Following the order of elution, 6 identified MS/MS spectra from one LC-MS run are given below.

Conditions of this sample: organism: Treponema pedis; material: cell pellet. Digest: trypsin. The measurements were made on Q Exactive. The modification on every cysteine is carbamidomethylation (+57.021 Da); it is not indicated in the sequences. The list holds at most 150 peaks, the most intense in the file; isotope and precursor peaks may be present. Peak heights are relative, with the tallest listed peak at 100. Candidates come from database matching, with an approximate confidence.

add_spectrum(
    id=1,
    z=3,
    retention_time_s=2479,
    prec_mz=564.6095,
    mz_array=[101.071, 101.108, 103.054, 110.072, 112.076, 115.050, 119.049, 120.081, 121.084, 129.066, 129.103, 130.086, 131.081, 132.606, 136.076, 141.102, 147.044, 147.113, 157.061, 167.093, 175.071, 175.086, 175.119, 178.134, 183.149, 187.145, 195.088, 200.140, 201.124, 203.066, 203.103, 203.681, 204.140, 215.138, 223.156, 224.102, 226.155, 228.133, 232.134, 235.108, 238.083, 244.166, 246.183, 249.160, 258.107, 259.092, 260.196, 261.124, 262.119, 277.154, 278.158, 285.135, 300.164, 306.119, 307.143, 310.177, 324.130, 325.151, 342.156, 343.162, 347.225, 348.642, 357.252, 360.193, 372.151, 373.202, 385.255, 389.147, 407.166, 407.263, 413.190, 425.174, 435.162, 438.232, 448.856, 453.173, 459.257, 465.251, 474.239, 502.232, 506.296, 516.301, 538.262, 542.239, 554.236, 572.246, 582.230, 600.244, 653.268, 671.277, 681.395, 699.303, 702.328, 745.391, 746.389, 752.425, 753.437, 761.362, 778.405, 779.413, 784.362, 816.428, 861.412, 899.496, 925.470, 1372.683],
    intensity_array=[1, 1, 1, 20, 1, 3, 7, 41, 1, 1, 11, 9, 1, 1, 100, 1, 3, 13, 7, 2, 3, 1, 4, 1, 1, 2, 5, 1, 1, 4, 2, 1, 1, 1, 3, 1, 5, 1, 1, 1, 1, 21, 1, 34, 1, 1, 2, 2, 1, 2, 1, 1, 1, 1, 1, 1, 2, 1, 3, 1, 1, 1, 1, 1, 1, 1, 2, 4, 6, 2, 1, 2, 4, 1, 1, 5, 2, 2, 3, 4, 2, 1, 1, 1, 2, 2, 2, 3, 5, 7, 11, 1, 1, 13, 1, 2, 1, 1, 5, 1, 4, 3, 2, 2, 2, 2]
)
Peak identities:
  147.11 y1 +K
  244.17 y2 +P
  357.25 y3 +L
  745.39 y7
  373.20 y7^2
  816.43 y8 +A
  277.15 b2 +YI
  129.10 y1-18
  130.09 y1-17
  226.16 y2-18
  681.40 y7-64
  752.43 y8-64
  899.50 y9-64
  249.16 a2
  167.09 internal GH-28
  195.09 internal GH
  259.09 internal EE
  285.14 internal HF
  306.12 internal EGH-18
  324.13 internal EGH
  342.16 internal GHF
  389.15 internal PGSM[Oxidation]
  453.17 internal EEGH
  502.23 internal PGSM[Oxidation]L
  101.11 Imm-K
  110.07 Imm-H
  120.08 Imm-F
  136.08 Imm-Y
  121.08 Imm-F iso1
  278.16 b2 iso1
  343.16 internal GHF iso1
  746.39 y7 iso1
Plausible peptides:
#1 YIEEGHFAPGSM[Oxidation]LPK (good)
Intensity explained: 70%

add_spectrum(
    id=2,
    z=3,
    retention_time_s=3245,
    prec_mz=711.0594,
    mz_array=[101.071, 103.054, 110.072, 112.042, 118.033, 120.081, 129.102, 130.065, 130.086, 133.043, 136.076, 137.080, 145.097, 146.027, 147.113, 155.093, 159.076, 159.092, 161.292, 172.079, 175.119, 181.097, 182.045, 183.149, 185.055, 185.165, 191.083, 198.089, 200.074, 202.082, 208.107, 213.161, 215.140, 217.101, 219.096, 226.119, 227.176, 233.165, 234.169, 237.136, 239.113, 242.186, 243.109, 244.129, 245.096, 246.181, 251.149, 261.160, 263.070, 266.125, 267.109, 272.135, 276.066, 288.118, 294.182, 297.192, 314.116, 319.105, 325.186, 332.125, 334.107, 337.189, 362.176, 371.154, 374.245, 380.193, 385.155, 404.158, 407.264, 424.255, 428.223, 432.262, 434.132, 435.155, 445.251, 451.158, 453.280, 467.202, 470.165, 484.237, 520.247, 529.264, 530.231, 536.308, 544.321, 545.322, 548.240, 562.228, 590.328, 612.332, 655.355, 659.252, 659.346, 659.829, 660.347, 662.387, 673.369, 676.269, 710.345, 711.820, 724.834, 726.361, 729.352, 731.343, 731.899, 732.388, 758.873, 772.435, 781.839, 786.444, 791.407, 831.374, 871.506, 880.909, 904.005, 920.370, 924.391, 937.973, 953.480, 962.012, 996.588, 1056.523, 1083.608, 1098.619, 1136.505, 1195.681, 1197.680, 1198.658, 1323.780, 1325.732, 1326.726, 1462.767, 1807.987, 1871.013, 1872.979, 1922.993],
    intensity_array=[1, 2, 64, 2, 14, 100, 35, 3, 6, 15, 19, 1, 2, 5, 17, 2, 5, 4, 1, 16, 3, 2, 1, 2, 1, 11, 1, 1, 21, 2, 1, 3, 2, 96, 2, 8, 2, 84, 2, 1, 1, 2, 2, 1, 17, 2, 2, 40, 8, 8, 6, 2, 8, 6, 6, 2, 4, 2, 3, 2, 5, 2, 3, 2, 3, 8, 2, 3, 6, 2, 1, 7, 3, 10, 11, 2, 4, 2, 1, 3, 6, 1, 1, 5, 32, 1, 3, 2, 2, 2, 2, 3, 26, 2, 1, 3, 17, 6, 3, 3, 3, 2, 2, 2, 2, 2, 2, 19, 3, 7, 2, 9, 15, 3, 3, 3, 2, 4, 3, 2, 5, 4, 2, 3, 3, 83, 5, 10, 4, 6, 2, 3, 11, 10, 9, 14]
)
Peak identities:
  175.12 y1 +R
  445.25 y4 +GVN
  544.32 y5 +V
  659.35 y6 +D
  772.44 y7 +I
  871.51 y8 +V
  1098.62 y11 +GAV
  1195.68 y12 +P
  1323.78 y13 +K
  662.39 y13^2
  1871.01 y18
  261.16 b2 +FI
  272.14 y2-17
  428.22 y4-17
  233.17 a2
  226.12 internal PGA
  288.12 internal TAD
  325.19 internal PGAV
  334.11 internal ADM[Oxidation]
  424.26 internal PGAVV
  435.16 internal TADM[Oxidation]
  120.08 Imm-F
  234.17 a2 iso1
  545.32 y5 iso1
  660.35 y6 iso1
Plausible peptides:
#1 FITADM[Oxidation]IKPGAVVIDVGVNR (firm)
Intensity explained: 41%

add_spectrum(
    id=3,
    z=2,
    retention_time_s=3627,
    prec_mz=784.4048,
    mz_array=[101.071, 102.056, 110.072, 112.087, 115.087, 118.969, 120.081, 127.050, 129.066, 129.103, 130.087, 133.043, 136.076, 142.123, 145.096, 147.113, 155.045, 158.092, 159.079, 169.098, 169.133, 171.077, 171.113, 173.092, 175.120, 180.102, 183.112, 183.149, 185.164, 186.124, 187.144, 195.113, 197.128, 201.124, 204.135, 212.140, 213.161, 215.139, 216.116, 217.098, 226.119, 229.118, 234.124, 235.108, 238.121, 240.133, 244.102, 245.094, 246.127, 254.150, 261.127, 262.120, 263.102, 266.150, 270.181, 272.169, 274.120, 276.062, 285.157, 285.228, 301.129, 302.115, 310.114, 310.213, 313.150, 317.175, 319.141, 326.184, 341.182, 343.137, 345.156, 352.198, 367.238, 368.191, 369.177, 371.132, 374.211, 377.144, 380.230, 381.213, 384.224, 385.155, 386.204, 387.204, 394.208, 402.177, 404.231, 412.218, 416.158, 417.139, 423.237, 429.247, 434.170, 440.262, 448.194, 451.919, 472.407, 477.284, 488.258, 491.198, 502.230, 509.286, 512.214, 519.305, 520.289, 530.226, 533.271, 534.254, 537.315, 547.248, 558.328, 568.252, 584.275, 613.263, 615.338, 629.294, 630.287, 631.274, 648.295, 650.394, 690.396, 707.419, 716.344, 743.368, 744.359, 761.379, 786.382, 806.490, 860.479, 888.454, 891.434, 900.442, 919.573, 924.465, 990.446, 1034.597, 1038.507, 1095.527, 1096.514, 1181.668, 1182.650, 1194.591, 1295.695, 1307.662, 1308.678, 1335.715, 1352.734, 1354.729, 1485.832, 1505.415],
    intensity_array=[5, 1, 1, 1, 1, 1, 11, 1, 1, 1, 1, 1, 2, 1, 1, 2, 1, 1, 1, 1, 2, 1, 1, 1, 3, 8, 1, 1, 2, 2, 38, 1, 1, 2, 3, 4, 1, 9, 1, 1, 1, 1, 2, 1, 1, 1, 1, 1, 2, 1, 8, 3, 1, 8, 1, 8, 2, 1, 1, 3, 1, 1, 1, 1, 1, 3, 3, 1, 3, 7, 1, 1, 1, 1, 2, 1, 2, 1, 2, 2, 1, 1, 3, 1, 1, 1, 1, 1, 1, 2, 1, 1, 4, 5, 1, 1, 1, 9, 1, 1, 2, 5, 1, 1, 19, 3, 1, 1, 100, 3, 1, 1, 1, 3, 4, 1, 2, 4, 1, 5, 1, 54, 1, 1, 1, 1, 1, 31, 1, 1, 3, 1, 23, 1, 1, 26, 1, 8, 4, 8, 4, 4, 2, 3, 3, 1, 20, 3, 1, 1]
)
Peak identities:
  175.12 y1 +R
  891.43 y8
  1038.51 y9 +F
  1095.53 y10 +G
  1194.59 y11 +V
  1307.66 y12 +L
  261.13 b2 +IM[Oxidation]
  374.21 b3 +L
  158.09 y1-17
  429.25 y4-17
  743.37 y7-17
  197.13 b2-64
  310.21 b3-64
  102.06 Imm-E
  112.09 Imm-R-17
  120.08 Imm-F
Plausible peptides:
#1 IM[Oxidation]LVGFMAENTLGR (good)
Intensity explained: 8%
Probably mixed in: TLGNFDLVGIPPAPR (2+), giving b2 215.14, b4 386.20, y4 440.26, b5 533.27, y5 537.32, b6 648.30, y6 650.39, y7 707.42, b7 761.38, y8 806.49, y9 919.57, y10 1034.60, y11 1181.67, b13 1295.70, y13 1352.73

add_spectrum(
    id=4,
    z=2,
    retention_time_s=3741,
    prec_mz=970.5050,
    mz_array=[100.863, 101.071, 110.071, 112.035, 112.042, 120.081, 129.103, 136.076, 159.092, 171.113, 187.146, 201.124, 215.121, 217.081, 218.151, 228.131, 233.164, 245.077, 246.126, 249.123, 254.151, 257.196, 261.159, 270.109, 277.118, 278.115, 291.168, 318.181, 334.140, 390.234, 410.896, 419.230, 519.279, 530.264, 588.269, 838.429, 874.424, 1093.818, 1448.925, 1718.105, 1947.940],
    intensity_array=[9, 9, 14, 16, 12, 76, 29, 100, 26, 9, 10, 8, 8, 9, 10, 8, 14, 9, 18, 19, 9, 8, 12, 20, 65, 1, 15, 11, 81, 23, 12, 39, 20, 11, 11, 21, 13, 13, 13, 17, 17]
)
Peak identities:
  291.17 y3 +GSK
  390.23 y4 +V
  519.28 y5 +E
  838.43 y8 +GYV
  277.12 b2 +FE
  334.14 b3 +G
  129.10 y1-18
  249.12 a2
  171.11 internal GL
  201.12 internal VT
  419.23 internal VGYV
  120.08 Imm-F
  136.08 Imm-Y
Plausible peptides:
#1 FEGLVTLNEVGYVEVGSK (good)
Intensity explained: 60%

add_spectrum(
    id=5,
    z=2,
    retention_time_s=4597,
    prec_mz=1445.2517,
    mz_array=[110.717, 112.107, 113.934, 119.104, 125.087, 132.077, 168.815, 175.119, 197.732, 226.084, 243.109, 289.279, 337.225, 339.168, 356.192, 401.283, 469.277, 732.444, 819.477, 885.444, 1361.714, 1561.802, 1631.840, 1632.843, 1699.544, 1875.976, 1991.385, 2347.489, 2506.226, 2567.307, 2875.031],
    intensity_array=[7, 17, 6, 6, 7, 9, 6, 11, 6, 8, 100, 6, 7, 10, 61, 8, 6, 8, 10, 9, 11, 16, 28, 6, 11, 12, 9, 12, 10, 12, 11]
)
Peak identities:
  175.12 y1 +R
  401.28 y3 +LL
  732.44 y6 +VMT
  819.48 y7 +S
  1361.71 y12
  1631.84 y15 +AQA
  1875.98 y17 +ML
  243.11 b2 +NQ
  356.19 b3 +I
  469.28 b4 +L
  226.08 b2-17
  339.17 b3-17
  1632.84 y15 iso1
Plausible peptides:
#1 NQILTQSGTAMLAQANQATQSVMTLLR (good)
Intensity explained: 63%

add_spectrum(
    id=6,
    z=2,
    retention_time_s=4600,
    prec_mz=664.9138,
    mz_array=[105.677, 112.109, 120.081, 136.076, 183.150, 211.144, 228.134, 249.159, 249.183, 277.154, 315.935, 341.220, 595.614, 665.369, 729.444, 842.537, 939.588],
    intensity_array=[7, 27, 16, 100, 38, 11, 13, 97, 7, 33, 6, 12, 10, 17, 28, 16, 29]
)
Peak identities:
  729.44 y6
  842.54 y7 +I
  939.59 y8 +P
  277.15 b2 +YI
  249.16 a2
  183.15 internal LP-28
  211.14 internal LP
  228.13 internal LN
  341.22 internal ILN
  136.08 Imm-Y
Plausible peptides:
#1 YILPILNLLEK (good)
Intensity explained: 81%